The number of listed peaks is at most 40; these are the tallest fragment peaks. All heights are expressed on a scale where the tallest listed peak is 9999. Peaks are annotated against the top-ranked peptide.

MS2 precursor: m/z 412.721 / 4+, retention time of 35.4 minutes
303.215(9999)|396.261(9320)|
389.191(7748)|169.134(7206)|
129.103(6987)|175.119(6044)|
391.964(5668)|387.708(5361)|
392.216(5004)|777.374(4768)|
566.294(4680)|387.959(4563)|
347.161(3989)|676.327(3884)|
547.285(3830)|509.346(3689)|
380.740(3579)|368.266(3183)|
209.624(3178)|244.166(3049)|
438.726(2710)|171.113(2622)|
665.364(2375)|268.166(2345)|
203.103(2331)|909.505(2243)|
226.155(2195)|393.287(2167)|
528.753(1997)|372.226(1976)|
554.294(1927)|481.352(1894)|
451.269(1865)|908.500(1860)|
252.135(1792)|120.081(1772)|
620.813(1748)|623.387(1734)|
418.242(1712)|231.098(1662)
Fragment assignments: y1 = 175.119; y2 = 303.215; y3 = 418.242; y3^2 = 209.624; y4 = 547.285; y5 = 676.327; y6 = 777.374; y6^2 = 389.191; y7^2 = 438.726; b1 = 171.113; F immonium = 120.081
Putative peptide: [+42.0106]-KGVAINFVTEEDKR, high
Mods: acetylation on the N-terminus
Formula: C72H118N20O24
Calculated monoisotopic mass: 1646.8628 Da
Backbone bonds with an ion: 8 of 13
Protein: Eukaryotic initiation factor 4A-II (EIF4A2, Q14240)
Residues the ladder does not order: G2-F7

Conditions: The sample comes from Homo sapiens. Conditions of this sample: material: bladder tissue; method: LC-MS/MS, Q Exactive HF. Proteins were cut into peptides with trypsin. Spectra were acquired by HCD fragmentation.